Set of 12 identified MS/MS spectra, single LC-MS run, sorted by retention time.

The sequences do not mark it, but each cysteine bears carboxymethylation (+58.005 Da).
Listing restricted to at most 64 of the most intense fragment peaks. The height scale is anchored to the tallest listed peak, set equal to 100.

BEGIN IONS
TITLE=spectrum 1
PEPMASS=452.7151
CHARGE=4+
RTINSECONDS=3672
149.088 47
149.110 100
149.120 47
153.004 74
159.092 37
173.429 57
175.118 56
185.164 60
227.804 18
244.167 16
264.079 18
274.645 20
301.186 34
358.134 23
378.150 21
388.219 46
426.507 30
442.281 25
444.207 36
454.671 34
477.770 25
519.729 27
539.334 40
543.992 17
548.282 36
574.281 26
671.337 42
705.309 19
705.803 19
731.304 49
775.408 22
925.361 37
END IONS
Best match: VIWAYHHDDPGESGPK [fairly high]
Monoisotopic mass: 1806.8325 Da
Intensity explained: 26%
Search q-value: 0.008
Protein's organism: Mus musculus
Peak annotations:
a2: 185.164
y4: 388.219
y7: 671.337
immonium W: 159.092
y3: 301.186
y10++: 519.729
y6: 574.281
y13++: 705.309
y2: 244.167

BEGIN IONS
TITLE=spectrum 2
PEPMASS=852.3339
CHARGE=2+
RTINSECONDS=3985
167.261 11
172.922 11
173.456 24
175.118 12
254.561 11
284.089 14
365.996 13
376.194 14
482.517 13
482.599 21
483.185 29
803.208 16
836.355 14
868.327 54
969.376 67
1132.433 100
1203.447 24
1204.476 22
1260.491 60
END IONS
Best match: EADQGAYTCEAMNSR [fairly high]
Monoisotopic mass: 1702.6563 Da
Intensity explained: 66%
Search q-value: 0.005
Protein's organism: Mus musculus
Peak annotations:
y9: 1132.433
y8: 969.376
y11: 1260.491
y7: 868.327
b5-H2O: 483.185
b8: 836.355
y3: 376.194
y1: 175.118

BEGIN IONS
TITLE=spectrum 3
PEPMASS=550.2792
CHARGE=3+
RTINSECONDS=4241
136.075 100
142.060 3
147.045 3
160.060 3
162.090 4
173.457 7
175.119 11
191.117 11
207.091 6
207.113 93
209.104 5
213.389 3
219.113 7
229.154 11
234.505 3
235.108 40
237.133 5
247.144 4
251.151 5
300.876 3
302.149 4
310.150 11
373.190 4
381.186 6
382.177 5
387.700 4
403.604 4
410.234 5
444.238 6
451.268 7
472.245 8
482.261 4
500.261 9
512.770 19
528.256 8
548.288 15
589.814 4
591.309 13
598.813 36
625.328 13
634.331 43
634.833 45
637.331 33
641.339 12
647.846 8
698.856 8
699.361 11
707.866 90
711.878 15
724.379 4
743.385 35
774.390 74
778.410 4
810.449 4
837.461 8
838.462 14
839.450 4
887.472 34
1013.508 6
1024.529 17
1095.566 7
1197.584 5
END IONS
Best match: YAFATAHIHGEIYR [high]
Monoisotopic mass: 1647.8158 Da
Intensity explained: 81%
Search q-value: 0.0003
Peak annotations:
immonium Y: 136.075
a2: 207.113
y12++: 707.866
y6: 774.390
y11++ M+1: 634.833
y11++: 634.331
b2: 235.108
y10++: 598.813
y13++: 743.385
y7: 887.472
y5: 637.331
y8++: 512.770
y8: 1024.529
y9++: 548.288
y11-H2O++: 625.328
int AF-CO: 191.117
int TAH: 310.150
y12-H2O++ M+1: 699.361
y1: 175.119
y12-H2O++: 698.856
y12+++: 472.245
y3: 451.268
y9: 1095.566
int AF: 219.113
y7++: 444.238
int ATAH: 381.186
int HI: 251.151
int AH: 209.104
b3: 382.177
y10-H2O++: 589.814
y6++: 387.700

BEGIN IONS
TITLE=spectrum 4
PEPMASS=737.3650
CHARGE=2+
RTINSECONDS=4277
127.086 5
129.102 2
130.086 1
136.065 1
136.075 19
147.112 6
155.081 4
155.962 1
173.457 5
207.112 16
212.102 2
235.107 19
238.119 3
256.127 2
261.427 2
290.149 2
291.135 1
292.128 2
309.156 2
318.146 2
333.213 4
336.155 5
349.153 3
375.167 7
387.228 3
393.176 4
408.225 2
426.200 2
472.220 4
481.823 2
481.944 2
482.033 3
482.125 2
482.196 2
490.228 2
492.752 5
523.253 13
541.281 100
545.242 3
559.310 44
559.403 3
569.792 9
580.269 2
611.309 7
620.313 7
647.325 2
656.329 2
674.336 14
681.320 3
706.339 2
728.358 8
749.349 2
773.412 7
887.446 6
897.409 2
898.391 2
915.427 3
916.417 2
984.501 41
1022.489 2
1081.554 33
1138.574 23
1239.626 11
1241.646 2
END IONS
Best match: YATGPPNVDPESVK [high]
Monoisotopic mass: 1472.7147 Da
Intensity explained: 90%
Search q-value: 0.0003
Protein's organism: Mus musculus
Peak annotations:
y10++: 541.281
y5: 559.310
y9: 984.501
y10: 1081.554
y11: 1138.574
immonium Y: 136.075
b2: 235.107
a2: 207.112
y6: 674.336
int PPNVD: 523.253
y12: 1239.626
y11++: 569.792
parent-H2O++: 728.358
b4-H2O: 375.167
y12++: 620.313
y12-H2O++: 611.309
y7: 773.412
y8: 887.446
y1: 147.112
b3: 336.155
y9++: 492.752
int GP-CO: 127.086
y3: 333.213
b4: 393.176
int GP: 155.081
b5-H2O: 472.220
b9: 915.427
int TGP-H2O: 238.119
b5: 490.228
y1-H2O: 129.102
int PN: 212.102
int TGP: 256.127
b9-NH3: 898.391
b9-H2O: 897.409
int PPNV: 408.225
y6-H2O: 656.329
b3-H2O: 318.146
y13-NH3++: 647.325
int PNVD: 426.200
int PPN: 309.156
y1-NH3: 130.086

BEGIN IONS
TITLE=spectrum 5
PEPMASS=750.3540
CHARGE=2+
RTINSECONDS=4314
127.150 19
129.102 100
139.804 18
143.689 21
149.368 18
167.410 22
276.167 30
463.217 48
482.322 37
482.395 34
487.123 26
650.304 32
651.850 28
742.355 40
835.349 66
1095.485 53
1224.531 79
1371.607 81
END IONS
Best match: KFEFIQDESGGDK [fairly high]
Monoisotopic mass: 1498.6940 Da
Intensity explained: 61%
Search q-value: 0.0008
Peak annotations:
y1-H2O: 129.102
y12: 1371.607
y11: 1224.531
y8: 835.349
y10: 1095.485
y5: 463.217
b2: 276.167

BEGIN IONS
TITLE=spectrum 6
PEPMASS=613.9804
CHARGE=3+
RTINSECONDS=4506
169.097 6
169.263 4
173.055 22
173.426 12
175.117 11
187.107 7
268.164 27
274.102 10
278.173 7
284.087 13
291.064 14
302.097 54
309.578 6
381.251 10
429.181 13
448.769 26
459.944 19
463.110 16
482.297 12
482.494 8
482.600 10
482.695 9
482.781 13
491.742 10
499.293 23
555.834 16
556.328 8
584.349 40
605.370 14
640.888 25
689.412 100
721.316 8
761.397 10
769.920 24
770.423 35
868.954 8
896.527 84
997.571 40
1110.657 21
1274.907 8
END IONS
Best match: DGECPAVITPSKPLAQR [high]
Monoisotopic mass: 1838.9196 Da
Intensity explained: 83%
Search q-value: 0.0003
Protein's organism: Mus musculus
Peak annotations:
y13++: 689.412
y8: 896.527
b3: 302.097
y9: 997.571
y5: 584.349
y14++ M+1: 770.423
int PAV: 268.164
y8++: 448.769
y12++: 640.888
y14++: 769.920
y9++: 499.293
b2: 173.055
y10: 1110.657
y10++: 555.834
b4: 463.110
y11++: 605.370
int EC: 291.064
int CPAV: 429.181
b3-H2O: 284.087
int PAVIT: 482.297
y1: 175.117
int PAVI: 381.251
y14-NH3++: 761.397
a3: 274.102
int PA: 169.097

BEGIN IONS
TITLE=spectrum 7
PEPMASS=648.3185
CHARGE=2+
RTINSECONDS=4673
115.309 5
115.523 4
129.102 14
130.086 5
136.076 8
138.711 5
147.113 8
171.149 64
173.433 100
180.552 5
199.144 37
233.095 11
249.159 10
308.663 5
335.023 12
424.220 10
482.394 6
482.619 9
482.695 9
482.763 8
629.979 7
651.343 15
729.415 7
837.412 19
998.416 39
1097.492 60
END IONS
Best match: VVVCDNGTGFVK [fairly high]
Monoisotopic mass: 1294.6227 Da
Intensity explained: 51%
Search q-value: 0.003
Peak annotations:
a2: 171.149
y10: 1097.492
y9: 998.416
b2: 199.144
y8: 837.412
y1-H2O: 129.102
y1: 147.113
y1-NH3: 130.086

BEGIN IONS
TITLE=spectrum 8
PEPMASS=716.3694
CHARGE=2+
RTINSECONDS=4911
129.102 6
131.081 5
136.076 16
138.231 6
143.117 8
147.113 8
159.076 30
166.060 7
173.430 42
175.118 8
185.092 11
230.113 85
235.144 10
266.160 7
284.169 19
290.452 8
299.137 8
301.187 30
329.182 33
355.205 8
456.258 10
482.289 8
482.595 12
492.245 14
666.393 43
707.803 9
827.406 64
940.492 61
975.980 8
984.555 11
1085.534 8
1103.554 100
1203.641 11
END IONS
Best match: TGAVYLCPLTAHK [high]
Monoisotopic mass: 1430.7228 Da
Intensity explained: 77%
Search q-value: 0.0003
Protein's organism: Mus musculus
Peak annotations:
y9: 1103.554
b3: 230.113
y7: 827.406
y8: 940.492
y6: 666.393
b4: 329.182
b2: 159.076
a4: 301.187
y2: 284.169
immonium Y: 136.076
b5: 492.245
y4: 456.258
y3: 355.205
y9-H2O: 1085.534
y1: 147.113
y2-H2O: 266.160
y1-H2O: 129.102
a2: 131.081

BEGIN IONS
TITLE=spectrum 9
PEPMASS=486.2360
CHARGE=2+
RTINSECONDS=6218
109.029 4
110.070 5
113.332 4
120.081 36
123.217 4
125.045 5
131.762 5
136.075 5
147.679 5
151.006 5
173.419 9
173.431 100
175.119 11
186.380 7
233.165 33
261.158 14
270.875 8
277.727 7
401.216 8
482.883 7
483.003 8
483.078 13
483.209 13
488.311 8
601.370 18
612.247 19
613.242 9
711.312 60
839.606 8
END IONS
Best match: FLVECFR [fairly high]
Monoisotopic mass: 970.4582 Da
Intensity explained: 42%
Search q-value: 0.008
Protein's organism: Mus musculus
Peak annotations:
y5: 711.312
immonium F: 120.081
a2: 233.165
y4: 612.247
b2: 261.158
y3: 483.209
y1: 175.119

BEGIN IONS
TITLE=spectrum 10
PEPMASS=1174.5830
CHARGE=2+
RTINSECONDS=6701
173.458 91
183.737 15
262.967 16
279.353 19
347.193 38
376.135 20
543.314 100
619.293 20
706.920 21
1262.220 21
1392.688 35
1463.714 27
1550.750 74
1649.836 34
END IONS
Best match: VDQNELVSASESQTGFLPVAEK [fairly high]
Monoisotopic mass: 2347.1543 Da
Intensity explained: 58%
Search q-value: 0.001
Protein's organism: Mus musculus
Peak annotations:
y5: 543.314
y15: 1550.750
y3: 347.193
y13: 1392.688
y16: 1649.836
y14: 1463.714

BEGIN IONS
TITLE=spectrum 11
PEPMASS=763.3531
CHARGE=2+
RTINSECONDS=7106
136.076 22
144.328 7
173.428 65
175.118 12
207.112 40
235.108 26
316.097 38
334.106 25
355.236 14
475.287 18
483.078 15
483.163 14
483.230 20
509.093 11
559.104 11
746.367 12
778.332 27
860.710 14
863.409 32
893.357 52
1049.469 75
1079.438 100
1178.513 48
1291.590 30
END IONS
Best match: AYLEGECVEWLR [fairly high]
Monoisotopic mass: 1524.6919 Da
Intensity explained: 39%
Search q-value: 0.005
Peak annotations:
y8: 1049.469
y9: 1178.513
a2: 207.112
y6: 863.409
y10: 1291.590
b2: 235.108
immonium Y: 136.076
y1: 175.118

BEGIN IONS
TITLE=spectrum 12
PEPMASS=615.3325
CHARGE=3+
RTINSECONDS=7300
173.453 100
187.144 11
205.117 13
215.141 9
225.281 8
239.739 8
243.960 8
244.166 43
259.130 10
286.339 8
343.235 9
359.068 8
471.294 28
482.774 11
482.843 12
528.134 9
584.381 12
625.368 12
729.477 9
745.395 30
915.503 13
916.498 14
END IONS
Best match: LTLSEVTGQGLCIGAVPK [fairly high]
Monoisotopic mass: 1842.9761 Da
Intensity explained: 47%
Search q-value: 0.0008
Peak annotations:
y2: 244.166
y7: 745.395
y5: 471.294
y9 M+1: 916.498
y9: 915.503
b6-H2O: 625.368
y6: 584.381
a2: 187.144
y3: 343.235
b2: 215.141

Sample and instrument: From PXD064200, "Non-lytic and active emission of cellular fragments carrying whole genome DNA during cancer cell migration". Species of origin: Mus musculus. The study characterises large non-lytic cellular fragments, termed motile vesicles (MoVes), released by migrating cancer cells, and asks whether they carry genomic DNA and distinct proteins. Vesicle proteins isolated from the conditioned medium of mouse 4T1 breast cancer cells were profiled by LC-MS/MS. Only one run is deposited here, so no comparisons are supported. Peptides were generated by digestion with trypsin. Run on Orbitrap Fusion.